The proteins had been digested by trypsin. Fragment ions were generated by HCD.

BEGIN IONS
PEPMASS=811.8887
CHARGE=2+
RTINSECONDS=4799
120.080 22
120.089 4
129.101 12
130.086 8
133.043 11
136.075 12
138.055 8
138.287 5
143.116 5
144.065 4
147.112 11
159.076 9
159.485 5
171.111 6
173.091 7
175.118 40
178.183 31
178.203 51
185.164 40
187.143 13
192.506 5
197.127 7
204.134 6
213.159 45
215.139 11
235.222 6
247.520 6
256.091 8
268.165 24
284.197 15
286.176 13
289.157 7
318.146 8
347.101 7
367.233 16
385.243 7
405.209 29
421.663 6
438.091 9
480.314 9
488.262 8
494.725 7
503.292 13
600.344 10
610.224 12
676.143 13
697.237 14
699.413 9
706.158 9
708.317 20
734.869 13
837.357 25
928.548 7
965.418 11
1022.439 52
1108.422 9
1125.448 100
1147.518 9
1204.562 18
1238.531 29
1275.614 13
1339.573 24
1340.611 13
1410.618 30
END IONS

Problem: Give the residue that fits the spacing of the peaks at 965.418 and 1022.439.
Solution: The two peaks differ by 57.021; this matches glycine (G), residue mass 57.021.

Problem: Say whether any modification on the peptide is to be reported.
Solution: Nope.

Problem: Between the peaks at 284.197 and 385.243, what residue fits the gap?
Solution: The difference is 101.046, which corresponds to threonine (T), residue mass 101.048.

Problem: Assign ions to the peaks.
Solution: 175.118 [y1], 405.209 [y3], 708.317 [y6], 837.357 [y7], 965.418 [y8], 1022.439 [y9], 1125.448 [y10], 1238.531 [y11], 1339.573 [y12], 1410.618 [y13], 213.159 [b2], 284.197 [b3], 385.243 [b4], 1108.422 [y10-NH3], 367.233 [b4-H2O], 480.314 [b5-H2O], 185.164 [a2], 173.091 [internal AT], 187.143 [internal TL-CO], 197.127 [internal TL-H2O], 215.139 [internal TL], 268.165 [internal LAT-H2O], 286.176 [internal LAT], 318.146 [internal TLC]

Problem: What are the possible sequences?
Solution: VLATLCGQESTDTER, probability 99%

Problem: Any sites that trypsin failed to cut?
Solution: None present.

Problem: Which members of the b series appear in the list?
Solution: b2, b3 and b4.

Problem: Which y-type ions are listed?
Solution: y1, y3, y6, y7, y8, y9, y10, y11, y12 and y13.

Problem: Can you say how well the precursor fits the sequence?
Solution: From the calculated m/z, 811.8882, an error of +0.7 ppm follows.